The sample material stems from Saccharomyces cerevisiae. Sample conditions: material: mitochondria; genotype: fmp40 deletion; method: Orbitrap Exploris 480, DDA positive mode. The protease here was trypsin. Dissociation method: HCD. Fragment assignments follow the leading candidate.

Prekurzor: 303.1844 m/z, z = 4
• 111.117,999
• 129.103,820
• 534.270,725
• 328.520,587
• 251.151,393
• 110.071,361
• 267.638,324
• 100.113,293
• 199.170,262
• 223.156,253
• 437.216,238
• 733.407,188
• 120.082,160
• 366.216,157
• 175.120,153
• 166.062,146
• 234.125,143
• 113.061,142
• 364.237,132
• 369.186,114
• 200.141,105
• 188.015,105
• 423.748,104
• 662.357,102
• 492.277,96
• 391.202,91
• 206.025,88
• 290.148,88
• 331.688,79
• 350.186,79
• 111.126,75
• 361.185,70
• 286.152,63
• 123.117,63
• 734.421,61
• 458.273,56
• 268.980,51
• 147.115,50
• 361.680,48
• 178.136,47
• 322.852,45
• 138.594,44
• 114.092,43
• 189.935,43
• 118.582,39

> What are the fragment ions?
Imm-H: 110.071
Imm-F: 120.082
y(1): 175.120
int. AK: 200.141
int. LH-CO: 223.156
int. LH: 251.151
y(4)^2: 267.638
y(2): 290.148
y(8)^3: 328.520
y(5)^2: 331.688
b(3): 364.237
y(9)^3: 366.216
y(7)^2: 423.748
y(3): 437.216
y(8)^2: 492.277
y(4): 534.270
y(6): 733.407

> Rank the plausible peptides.
#1 ILHLAKPFDR	99%